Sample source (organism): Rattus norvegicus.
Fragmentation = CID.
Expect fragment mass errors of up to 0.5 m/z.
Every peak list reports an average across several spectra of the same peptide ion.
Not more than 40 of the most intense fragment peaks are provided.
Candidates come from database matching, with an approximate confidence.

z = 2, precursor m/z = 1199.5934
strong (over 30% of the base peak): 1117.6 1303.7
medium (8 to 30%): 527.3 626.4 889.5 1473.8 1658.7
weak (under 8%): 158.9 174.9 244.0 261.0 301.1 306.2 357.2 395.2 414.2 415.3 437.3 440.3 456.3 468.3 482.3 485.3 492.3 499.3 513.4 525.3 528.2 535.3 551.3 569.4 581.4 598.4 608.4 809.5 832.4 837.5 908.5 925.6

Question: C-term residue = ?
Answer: Arginine, written R.

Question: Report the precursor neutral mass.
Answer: 2397.172 Da. Working: subtract the proton mass 1.00728 from the m/z, then multiply by 2.

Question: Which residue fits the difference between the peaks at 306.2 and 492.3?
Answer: For a gap of 186.1, the match is tryptophan (W), with residue mass 186.1.

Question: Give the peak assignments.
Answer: 306.2 is y2, 492.3 is y3, 832.4 is y6, 889.5 is y7, 1117.6 is y9, 1303.7 is y11, 1473.8 is y13, 1658.7 is y15, 357.2 is b3, 414.2 is b4, 527.3 is b5, 626.4 is b6, 925.6 is b9, 608.4 is b6-H2O, 837.5 is b8-NH3, 908.5 is b9-NH3, 499.3 is a5, 598.4 is a6, 528.2 is b5 isotope

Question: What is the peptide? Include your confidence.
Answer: GLWGLVNNAGISVPMGPNEWMR, 99%

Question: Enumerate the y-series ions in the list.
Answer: y2, y3, y6, y7, y9, y11, y13 and y15.

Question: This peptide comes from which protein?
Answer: Retinol dehydrogenase 7 (Rdh7, P55006), residues 105 to 126.

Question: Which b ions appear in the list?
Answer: b3, b4, b5, b6 and b9.